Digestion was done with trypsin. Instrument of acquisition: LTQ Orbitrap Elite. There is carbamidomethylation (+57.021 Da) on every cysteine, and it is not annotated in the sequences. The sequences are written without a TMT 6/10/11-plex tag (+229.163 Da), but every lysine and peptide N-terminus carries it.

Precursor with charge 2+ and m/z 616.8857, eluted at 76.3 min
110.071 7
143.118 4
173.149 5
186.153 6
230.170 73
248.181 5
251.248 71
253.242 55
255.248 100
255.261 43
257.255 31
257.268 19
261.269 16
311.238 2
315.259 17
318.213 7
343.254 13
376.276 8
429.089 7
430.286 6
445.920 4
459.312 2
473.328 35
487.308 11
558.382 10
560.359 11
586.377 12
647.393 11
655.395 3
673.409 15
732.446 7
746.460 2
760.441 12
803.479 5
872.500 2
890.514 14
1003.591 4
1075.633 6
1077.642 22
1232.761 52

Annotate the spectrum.
376.276 y1, 473.328 y2, 560.359 y3, 647.393 y4, 746.460 y5, 803.479 y6, 890.514 y7, 343.254 b1, 430.286 b2, 487.308 b3, 586.377 b4, 673.409 b5, 760.441 b6, 872.500 y7-H2O, 655.395 b5-H2O, 315.259 a1, 459.312 a3, 558.382 a4, 732.446 a6, 1232.761 precursor, 230.170 whole tag

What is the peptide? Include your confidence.
ISGVSSPK
Match probability: 0.99

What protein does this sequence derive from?
Galactocerebrosidase (A0A3Q2CBM6), residues 637 to 644 (not unique: other genes encoding it, 1).

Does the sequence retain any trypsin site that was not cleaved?
None were missed.

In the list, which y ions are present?
y1, y2, y3, y4, y5, y6 and y7.